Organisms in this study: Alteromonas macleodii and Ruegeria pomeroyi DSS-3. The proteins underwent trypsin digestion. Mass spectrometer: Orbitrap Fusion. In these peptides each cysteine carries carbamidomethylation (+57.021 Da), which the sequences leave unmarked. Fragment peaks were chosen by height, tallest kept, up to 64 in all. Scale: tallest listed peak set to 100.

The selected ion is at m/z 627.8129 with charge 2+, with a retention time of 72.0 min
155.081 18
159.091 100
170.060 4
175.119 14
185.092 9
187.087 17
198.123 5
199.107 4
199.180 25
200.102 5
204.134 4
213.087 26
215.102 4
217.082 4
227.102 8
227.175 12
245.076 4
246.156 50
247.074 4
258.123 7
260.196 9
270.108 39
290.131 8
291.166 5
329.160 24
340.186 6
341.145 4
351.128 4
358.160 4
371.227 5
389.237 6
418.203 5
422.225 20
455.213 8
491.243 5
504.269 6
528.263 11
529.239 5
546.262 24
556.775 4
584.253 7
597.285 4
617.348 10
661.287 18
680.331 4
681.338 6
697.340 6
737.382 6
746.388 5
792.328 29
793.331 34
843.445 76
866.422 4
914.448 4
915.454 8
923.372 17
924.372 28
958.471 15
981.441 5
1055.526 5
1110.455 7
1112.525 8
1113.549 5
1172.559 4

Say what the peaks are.
200.102 = b(3), 260.196 = y(2), 270.108 = internal-GPD, 340.186 = internal-PEL, 341.145 = internal-AGPD, 358.160 = internal-ELD, 371.227 = y(3)-H2O, 389.237 = y(3), 422.225 = y(7)++, 455.213 = internal-DPEL, 504.269 = y(4), 528.263 = y(9)++, 556.775 = y(10)++, 584.253 = internal-PELDE, 617.348 = y(5), 697.340 = internal-PELDEL, 746.388 = y(6), 843.445 = y(7), 958.471 = y(8), 1055.526 = y(9)

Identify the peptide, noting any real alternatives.
AAGPDPELDELK (almost certain)